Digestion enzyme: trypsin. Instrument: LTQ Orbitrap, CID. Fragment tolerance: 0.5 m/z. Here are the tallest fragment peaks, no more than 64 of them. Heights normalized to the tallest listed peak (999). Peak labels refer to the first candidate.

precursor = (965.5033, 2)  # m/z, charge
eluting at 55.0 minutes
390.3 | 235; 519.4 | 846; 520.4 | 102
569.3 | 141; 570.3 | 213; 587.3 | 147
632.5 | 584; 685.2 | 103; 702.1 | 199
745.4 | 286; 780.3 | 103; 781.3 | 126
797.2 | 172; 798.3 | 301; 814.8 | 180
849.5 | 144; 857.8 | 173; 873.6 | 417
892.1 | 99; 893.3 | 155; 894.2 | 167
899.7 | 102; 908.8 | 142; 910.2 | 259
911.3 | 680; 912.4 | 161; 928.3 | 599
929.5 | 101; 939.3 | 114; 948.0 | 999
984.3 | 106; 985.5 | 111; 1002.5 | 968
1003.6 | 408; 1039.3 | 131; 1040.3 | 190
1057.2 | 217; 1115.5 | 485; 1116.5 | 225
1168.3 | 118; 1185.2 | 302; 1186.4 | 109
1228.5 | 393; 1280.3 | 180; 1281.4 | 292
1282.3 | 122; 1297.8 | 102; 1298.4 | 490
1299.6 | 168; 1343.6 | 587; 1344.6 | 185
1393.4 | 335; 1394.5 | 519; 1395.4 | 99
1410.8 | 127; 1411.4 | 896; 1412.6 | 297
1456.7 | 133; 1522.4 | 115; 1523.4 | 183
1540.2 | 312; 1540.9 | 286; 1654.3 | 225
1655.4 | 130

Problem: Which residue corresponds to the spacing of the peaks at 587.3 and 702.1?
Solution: The step is 114.8; aspartate (D) has residue mass 115.0 and matches it.

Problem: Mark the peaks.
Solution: [(390.3, "y3"), (519.4, "y4"), (632.5, "y5"), (745.4, "y6"), (873.6, "y7"), (1002.5, "y8"), (1115.5, "y9"), (1228.5, "y10"), (1343.6, "y11"), (1456.7, "y12"), (587.3, "b6"), (702.1, "b7"), (928.3, "b9"), (1298.4, "b12"), (1411.4, "b13"), (1540.9, "b14"), (985.5, "y8-17"), (569.3, "b6-18"), (570.3, "b6-17"), (685.2, "b7-17"), (797.2, "b8-18"), (798.3, "b8-17"), (1039.3, "b10-18"), (1040.3, "b10-17"), (520.4, "y4 iso1"), (929.5, "b9 iso1"), (1003.6, "y8 iso1"), (1116.5, "y9 iso1"), (1299.6, "b12 iso1"), (1344.6, "y11 iso1"), (1412.6, "b13 iso1")]

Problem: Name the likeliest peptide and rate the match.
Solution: NTSGNLDLIEQLIENTR
ID confidence: 99%

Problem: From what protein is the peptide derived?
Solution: Type II and III secretion system protein (Amuc_1098, B2UR39), residues 498 to 514.